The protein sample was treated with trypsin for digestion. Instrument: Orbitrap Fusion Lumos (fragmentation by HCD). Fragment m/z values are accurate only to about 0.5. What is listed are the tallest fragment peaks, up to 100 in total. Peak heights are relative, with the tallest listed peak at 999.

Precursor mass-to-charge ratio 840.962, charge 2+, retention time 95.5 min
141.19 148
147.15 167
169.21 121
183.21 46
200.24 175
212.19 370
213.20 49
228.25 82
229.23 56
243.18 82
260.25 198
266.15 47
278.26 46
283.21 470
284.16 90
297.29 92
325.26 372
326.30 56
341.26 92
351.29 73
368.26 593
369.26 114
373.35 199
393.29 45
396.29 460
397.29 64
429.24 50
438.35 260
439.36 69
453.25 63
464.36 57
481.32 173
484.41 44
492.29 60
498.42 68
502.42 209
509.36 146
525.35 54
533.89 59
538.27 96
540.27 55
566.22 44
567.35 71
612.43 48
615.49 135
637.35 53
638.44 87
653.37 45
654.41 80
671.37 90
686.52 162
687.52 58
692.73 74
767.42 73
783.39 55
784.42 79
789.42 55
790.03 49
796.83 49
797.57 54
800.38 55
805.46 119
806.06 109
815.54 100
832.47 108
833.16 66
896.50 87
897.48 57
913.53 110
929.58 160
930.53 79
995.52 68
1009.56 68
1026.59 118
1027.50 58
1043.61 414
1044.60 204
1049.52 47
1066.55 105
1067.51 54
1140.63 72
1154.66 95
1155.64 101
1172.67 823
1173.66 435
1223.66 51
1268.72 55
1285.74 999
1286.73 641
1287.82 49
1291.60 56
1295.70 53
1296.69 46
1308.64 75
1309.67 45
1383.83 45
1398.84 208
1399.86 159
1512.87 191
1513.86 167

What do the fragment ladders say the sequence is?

The precursor ion (m/z 840.962, charge 2+) has a neutral mass of 1679.909 Da.

Reading the y ions from the C-terminus, with water plus a proton (19.018) as the start:
y1 147.15: +128.13 = K/Q
y2 260.25: +113.10 = L/I
y3 373.35: +113.10 = L/I
y4 502.42: +129.07 = E
y5 615.49: +113.07 = L/I
y6 686.52: +71.03 = A
y7 815.54: +129.02 = E
y8 929.58: +114.04 = N
y9 1043.61: +114.03 = N
y10 1172.67: +129.06 = E
y11 1285.74: +113.07 = L/I
y12 1398.84: +113.10 = L/I
y13 1512.87: +114.03 = N
MH+ exceeds the last y ion by 168.05, corresponding to a gap, perhaps A + P

b ions read from the N-terminal end; the starting point is a proton (1.007):
b2 169.21: +168.20 = a gap, perhaps A + P
b3 283.21: +114.00 = N
b4 396.29: +113.08 = L/I
b5 509.36: +113.07 = L/I
b6 638.44: +129.08 = E
b ion 995.52: +357.08 = a stretch of undetermined residues
b ion 1066.55: +71.03 = A
b ion 1308.64: +242.09 = a gap, perhaps E + L/I, or K/Q + N
Last b ion to MH+ minus water: 354.27 = a stretch of undetermined residues

These singly charged ions give only part of the sequence: [168.20]NLLENNEALELL(K/Q). Leu and Ile weigh the same, so both are written L.

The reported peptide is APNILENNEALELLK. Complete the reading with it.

168.20 Da is AP, whose residues add up to 168.090.
Calculated mass 1679.909 Da; observed 1679.909 Da.

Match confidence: near certain, 99%
Peak labels:
141.19 a2
147.15 y1
169.21 b2
243.18 y2-NH3
260.25 y2
266.15 b3-NH3
283.21 b3
368.26 a4
373.35 y3
396.29 b4
397.29 b4 13C
481.32 a5
484.41 y4-H2O
492.29 b5-NH3
502.42 y4
509.36 b5
615.49 y5
638.44 b6
686.52 y6
687.52 y6 13C
797.57 y7-H2O
805.46 y14^2
815.54 y7
929.58 y8
930.53 y8 13C
995.52 b9
1026.59 y9-NH3
1027.50 y9-NH3 13C
1043.61 y9
1044.60 y9 13C
1049.52 b10-NH3
1066.55 b10
1067.51 b10 13C
1154.66 y10-H2O
1155.64 y10-NH3
1172.67 y10
1173.66 y10 13C
1268.72 y11-NH3
1285.74 y11
1286.73 y11 13C
1291.60 b12-NH3
1308.64 b12
1309.67 b12 13C
1398.84 y12
1399.86 y12 13C
1512.87 y13
1513.86 y13 13C